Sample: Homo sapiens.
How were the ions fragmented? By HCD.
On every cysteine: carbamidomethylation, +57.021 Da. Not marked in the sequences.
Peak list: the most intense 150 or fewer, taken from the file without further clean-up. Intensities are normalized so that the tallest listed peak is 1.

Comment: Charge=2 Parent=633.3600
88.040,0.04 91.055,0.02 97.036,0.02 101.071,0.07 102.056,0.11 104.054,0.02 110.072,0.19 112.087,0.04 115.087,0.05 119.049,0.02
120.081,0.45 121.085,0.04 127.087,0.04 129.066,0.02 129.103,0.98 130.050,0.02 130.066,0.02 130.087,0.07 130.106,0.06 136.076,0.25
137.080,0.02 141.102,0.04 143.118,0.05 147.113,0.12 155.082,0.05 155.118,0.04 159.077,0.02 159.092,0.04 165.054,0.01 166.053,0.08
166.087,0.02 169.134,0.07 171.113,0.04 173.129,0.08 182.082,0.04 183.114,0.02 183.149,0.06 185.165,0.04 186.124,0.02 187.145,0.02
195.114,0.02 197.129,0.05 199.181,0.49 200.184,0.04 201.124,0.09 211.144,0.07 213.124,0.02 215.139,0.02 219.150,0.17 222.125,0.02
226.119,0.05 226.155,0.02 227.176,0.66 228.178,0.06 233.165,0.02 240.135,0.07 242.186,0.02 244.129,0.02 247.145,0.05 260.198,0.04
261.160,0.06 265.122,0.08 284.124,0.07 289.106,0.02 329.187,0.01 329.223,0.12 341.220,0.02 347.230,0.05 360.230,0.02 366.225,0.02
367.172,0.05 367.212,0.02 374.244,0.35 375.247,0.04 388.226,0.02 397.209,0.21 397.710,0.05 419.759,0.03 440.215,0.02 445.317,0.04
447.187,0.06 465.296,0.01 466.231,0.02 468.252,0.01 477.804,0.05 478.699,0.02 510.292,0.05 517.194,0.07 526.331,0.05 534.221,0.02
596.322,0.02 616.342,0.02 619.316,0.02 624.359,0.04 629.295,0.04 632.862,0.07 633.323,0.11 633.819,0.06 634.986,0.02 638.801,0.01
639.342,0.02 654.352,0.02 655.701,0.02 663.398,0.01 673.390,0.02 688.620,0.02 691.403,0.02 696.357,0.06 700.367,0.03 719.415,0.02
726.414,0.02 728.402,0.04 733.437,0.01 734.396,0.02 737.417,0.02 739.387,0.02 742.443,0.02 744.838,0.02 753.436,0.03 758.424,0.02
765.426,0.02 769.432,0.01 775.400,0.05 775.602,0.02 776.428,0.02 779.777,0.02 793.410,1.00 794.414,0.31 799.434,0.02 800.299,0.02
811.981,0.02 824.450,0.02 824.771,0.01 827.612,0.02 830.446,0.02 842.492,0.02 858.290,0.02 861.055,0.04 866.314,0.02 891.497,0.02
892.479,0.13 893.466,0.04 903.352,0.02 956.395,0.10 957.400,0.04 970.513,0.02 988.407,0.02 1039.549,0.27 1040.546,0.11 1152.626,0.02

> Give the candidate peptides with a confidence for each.
1. ILFVPGEYSLK: 99%

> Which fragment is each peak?
m/z 147.11: y1
m/z 260.20: y2
m/z 347.23: y3
m/z 510.29: y4
m/z 639.34: y5
m/z 696.36: y6
m/z 793.41: y7
m/z 397.21: y7²⁺
m/z 892.48: y8
m/z 1039.55: y9
m/z 1152.63: y10
m/z 227.18: b2
m/z 374.24: b3
m/z 129.10: y1-H2O
m/z 130.09: y1-NH3
m/z 242.19: y2-H2O
m/z 329.22: y3-H2O
m/z 775.40: y7-H2O
m/z 199.18: a2
m/z 624.36: precursor-H2O²⁺
m/z 127.09: internal-PG-CO
m/z 155.08: internal-PG
m/z 169.13: internal-VP-CO
m/z 173.13: internal-SL-CO
m/z 183.11: internal-SL-H2O
m/z 197.13: internal-VP
m/z 201.12: internal-SL
m/z 219.15: internal-FV-CO
m/z 233.17: internal-LF-CO
m/z 247.15: internal-FV
m/z 261.16: internal-LF
m/z 284.12: internal-PGE
m/z 360.23: internal-LFV
m/z 447.19: internal-PGEY
m/z 534.22: internal-PGEYS
m/z 102.06: imm. E
m/z 120.08: imm. F
m/z 136.08: imm. Y
m/z 121.09: imm. F 13C
m/z 137.08: imm. Y 13C
m/z 200.18: a2 13C
m/z 228.18: b2 13C
m/z 375.25: b3 13C
m/z 397.71: y7²⁺ 13C
m/z 794.41: y7 13C
m/z 1040.55: y9 13C

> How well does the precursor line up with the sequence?
Taking 633.3606 as the calculated m/z, the error equals -1.0 ppm.

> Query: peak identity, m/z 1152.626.
At m/z 1152.626: y10, corresponding to the last 10 residues (LFVPGEYSLK), charge 1+.

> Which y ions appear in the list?
y1, y2, y3, y4, y5, y6, y7, y8, y9 and y10.

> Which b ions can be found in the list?
b2 and b3.